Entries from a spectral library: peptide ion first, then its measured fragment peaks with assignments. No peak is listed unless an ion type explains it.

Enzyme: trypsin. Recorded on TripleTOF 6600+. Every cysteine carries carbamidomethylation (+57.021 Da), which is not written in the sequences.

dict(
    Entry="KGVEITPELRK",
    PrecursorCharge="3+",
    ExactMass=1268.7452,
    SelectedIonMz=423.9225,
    ms2={642.393: (100.0, "y5"), 1269.753: (98.6, "parent"), 527.319: (55.1, "b5"), 321.702: (45.8, "y5^2"), 628.358: (26.8, "b6"), 545.336: (17.7, "y4"), 414.230: (15.4, "b4"), 129.101: (8.8, "y1-H2O"), 314.690: (8.8, "b6^2"), 493.287: (8.8, "y8^2"), 571.334: (8.8, "y10^2"), 312.692: (6.6, "y5-H2O^2"), 854.461: (6.6, "b8"), 186.125: (4.4, "b2"), 197.130: (4.4, "int IT-H2O"), 215.139: (4.4, "int IT"), 562.330: (4.4, "b10^2"), 624.378: (2.2, "y5-H2O"), 836.453: (1.9, "b8-H2O")}
)
Posterior probability: 0.99